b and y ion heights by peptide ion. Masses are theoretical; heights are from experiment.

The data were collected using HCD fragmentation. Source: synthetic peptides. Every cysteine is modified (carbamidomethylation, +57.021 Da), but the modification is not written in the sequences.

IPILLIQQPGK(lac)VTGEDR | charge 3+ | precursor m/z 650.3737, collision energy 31
175.119	521	y1
211.144	101	b2
290.146	205	y2
324.228	325	b3
419.188	24	y3
437.312	440	b4
467.235	63	y8(2+)
476.210	406	y4
515.762	636	y9(2+)
550.396	516	b5
577.258	859	y5
663.480	345	b6
676.326	999	y6
700.362	47	y12(2+)
791.539	204	b7
813.446	13	y14(2+)
876.442	75	y7
919.598	310	b8
933.464	172	y8
1030.516	900	y9
1158.575	89	y10

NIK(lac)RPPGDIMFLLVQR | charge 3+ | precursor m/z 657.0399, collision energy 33
175.119	178	y1
228.134	138	b2
303.178	74	y2
402.246	275	y3
428.250	40	b3
475.756	114	b8(2+)
515.330	440	y4
532.298	117	b9(2+)
584.351	55	b4
597.819	52	b10(2+)
628.414	423	y5
671.353	41	b11(2+)
693.384	105	y12(2+)
771.435	171	y13(2+)
775.482	697	y6
871.493	999	y14(2+)
906.523	308	y7
928.035	99	y15(2+)
950.505	428	b8
1019.607	139	y8
1063.589	229	b9
1194.630	153	b10
1385.761	112	y12

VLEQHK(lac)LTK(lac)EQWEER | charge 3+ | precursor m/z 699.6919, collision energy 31
175.119	999	y1
213.160	384	b2
304.162	530	y2
304.164	530	b5(2+)
374.175	33	y5(2+)
433.204	195	y3
538.754	61	y7(2+)
589.278	10	y8(2+)
607.320	72	b5
611.346	24	b9(2+)
619.283	468	y4
675.867	55	b10(2+)
747.342	511	y5
807.436	187	b6
814.407	175	y11(2+)
832.936	9	b12(2+)
876.385	558	y6
878.437	61	y12(2+)
920.520	198	b7
942.958	34	y13(2+)
999.500	126	y14(2+)
1021.568	67	b8
1076.501	172	y7
1177.548	184	y8
1290.632	111	y9
1478.785	19	b11
1490.749	11	y10

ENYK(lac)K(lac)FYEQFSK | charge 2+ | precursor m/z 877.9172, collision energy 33
147.113	147	y1
234.145	283	y2
244.093	408	b2
381.213	421	y3
407.156	110	b3
509.272	278	y4
607.272	78	b4
638.314	334	y5
674.843	64	y9(2+)
756.374	22	y10(2+)
801.378	567	y6
807.388	39	b5
948.446	999	y7
954.457	21	b6
1148.562	852	y8
1348.678	266	y9
1511.742	94	y10

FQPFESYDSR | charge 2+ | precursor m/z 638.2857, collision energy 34
175.119	168	y1
262.151	413	y2
276.134	162	b2
373.187	10	b3
377.178	20	y3
500.722	85	y8(2+)
540.241	22	y4
627.273	155	y5
756.316	188	y6
903.384	208	y7
1000.437	999	y8

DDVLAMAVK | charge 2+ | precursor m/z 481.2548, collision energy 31
147.113	590	y1
231.061	698	b2
246.181	225	y2
317.218	208	y3
330.130	472	b3
443.214	121	b4
448.259	237	y4
519.296	676	y5
632.380	999	y6
645.291	12	b6
716.328	4	b7
731.448	248	y7
815.397	11	b8
846.475	71	y8

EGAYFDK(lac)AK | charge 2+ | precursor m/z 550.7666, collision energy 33
147.113	999	y1
187.071	299	b2
218.150	73	y2
258.108	42	b3
418.266	103	y3
421.172	56	b4
533.293	68	y4
680.361	106	y5
843.425	155	y6
914.462	108	y7

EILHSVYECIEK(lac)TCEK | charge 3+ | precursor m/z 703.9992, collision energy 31
147.113	999	y1
218.597	72	y3(2+)
243.134	530	b2
276.155	325	y2
340.192	7	b6(2+)
356.218	70	b3
421.724	17	b7(2+)
436.186	70	y3
486.245	194	b8(2+)
490.242	14	y7(2+)
570.257	195	y8(2+)
580.309	180	b5
622.803	27	b10(2+)
679.377	278	b6
716.310	163	y10(2+)
842.441	514	b7
934.432	14	y14(2+)
971.483	595	b8
979.477	5	y7
1131.514	8	b9

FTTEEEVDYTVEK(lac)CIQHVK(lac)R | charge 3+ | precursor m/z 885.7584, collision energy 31
175.119	999	y1
249.123	519	b2
306.185	13	y4(2+)
350.171	19	b3
375.235	516	y2
474.303	412	y3
479.214	220	b4
608.256	114	b5
611.362	832	y4
737.299	117	b6
739.421	447	y5
822.370	17	b13(2+)
852.505	285	y6
951.394	40	b8
1153.552	23	y17(2+)
1241.078	14	b19(2+)
1819.901	9	y13

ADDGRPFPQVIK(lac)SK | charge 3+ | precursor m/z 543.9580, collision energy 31
147.113	999	y1
187.071	439	b2
234.145	566	y2
274.176	112	y4(2+)
302.098	50	b3
306.640	45	b6(2+)
323.710	14	y5(2+)
428.701	172	b8(2+)
434.261	515	y3
492.730	78	b9(2+)
515.221	33	b5
547.345	642	y4
646.413	595	y5
664.888	326	y11(2+)
722.401	655	y12(2+)
759.342	305	b7
774.472	326	y6
779.915	686	y13(2+)
856.395	75	b8
871.525	284	y7
984.453	24	b9
1083.522	63	b10
1115.646	14	y9

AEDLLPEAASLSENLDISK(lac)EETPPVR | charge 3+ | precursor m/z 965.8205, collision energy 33
175.119	324	y1
201.087	90	b2
316.114	424	b3
429.198	610	b4
468.293	999	y4
542.282	321	b5
569.341	247	y5
827.426	365	y7
1064.542	366	y19(2+)
1114.574	316	y9
1227.658	257	y10
1311.637	391	b24(2+)
1342.685	115	y11

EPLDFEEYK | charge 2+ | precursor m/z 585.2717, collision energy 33
147.113	913	y1
227.103	356	b2
310.176	999	y2
439.219	269	y3
602.282	835	b5
731.325	217	b6

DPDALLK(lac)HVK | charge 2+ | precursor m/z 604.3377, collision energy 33
147.113	462	y1
213.087	656	b2
246.181	184	y2
328.114	999	b3
348.724	22	y5(2+)
383.240	599	y3
399.151	740	b4
405.266	39	y6(2+)
440.784	99	y7(2+)
481.751	18	b8(2+)
498.298	80	y8(2+)
512.235	321	b5
546.824	625	y9(2+)
583.356	629	y4
625.319	133	b6
696.440	972	y5
809.524	832	y6
825.435	93	b7
880.561	610	y7
962.494	78	b8
995.588	664	y8
1061.563	42	b9

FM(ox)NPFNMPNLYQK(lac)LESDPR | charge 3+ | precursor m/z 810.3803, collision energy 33
175.119	68	y1
272.172	999	y2
295.111	66	b2
387.199	17	y3
409.154	66	b3
474.231	35	y4
506.207	11	b4
603.273	82	y5
653.275	20	b5
716.357	127	y6
766.391	11	y12(2+)
767.318	43	b6
831.911	4	y13(2+)
857.392	4	b13(2+)
898.359	115	b7
916.473	108	y7
1044.532	114	y8
1109.454	27	b9
1207.595	105	y9
1222.538	24	b10
1320.679	18	y10
1385.602	8	b11
1434.722	13	y11
1513.660	7	b12
1531.775	26	y12